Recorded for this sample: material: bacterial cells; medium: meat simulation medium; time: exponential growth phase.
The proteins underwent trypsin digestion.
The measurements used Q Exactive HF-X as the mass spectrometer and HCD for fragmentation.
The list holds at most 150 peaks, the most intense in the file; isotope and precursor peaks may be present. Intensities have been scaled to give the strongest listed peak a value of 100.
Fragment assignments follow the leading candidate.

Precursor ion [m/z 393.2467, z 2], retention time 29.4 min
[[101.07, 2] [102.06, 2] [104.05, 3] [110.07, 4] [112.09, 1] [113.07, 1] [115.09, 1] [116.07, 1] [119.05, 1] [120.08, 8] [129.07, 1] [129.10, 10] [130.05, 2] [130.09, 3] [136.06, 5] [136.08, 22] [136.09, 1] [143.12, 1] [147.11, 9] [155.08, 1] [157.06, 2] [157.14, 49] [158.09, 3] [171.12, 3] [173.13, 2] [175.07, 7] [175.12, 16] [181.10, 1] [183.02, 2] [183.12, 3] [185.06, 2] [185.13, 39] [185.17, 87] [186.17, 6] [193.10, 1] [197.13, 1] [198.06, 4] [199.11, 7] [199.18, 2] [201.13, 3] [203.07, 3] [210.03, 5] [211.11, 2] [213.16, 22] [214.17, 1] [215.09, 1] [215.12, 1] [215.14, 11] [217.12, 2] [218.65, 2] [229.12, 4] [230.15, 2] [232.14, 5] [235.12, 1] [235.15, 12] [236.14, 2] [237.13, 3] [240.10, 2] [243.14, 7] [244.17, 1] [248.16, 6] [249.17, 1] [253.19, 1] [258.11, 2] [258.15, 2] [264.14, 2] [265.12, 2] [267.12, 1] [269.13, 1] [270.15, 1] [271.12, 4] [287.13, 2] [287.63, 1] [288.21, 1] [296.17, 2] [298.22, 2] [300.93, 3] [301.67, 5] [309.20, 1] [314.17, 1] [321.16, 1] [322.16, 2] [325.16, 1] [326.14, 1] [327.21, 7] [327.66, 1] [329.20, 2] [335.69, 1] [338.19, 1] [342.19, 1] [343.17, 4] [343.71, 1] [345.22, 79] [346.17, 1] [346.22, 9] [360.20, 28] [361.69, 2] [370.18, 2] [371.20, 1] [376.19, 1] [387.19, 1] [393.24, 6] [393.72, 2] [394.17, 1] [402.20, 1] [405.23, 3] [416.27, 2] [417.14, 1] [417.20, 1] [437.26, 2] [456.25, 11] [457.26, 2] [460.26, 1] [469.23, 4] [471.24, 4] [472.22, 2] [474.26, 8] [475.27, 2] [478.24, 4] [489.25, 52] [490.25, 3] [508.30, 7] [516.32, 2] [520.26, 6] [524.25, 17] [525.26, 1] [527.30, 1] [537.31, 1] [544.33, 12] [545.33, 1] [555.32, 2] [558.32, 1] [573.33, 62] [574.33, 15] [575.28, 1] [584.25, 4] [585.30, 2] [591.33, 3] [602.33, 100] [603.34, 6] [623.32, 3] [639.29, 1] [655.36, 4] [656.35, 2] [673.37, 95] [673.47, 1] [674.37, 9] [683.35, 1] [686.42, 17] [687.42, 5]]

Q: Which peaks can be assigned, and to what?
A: y1 = 147.11 | y2 = 248.16 | y3 = 345.22 | y4 = 474.26 | y5 = 573.33 | y6 = 686.42 | y6^2+ = 343.71 | b2 = 213.16 | y1-H2O = 129.10 | y1-NH3 = 130.09 | y2-H2O = 230.15 | y3-H2O = 327.21 | y4-H2O = 456.25 | y4-NH3^2+ = 229.12 | y5-H2O = 555.32 | a2 = 185.17 | imm E = 102.06 | a2 iso1 = 186.17 | b2 iso1 = 214.17 | y2 iso1 = 249.17 | y3 iso1 = 346.22 | y4-H2O iso1 = 457.26 | y4 iso1 = 475.27 | y5 iso1 = 574.33 | y6 iso1 = 687.42

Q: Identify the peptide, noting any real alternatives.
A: VIVEPTK
Probability: 99%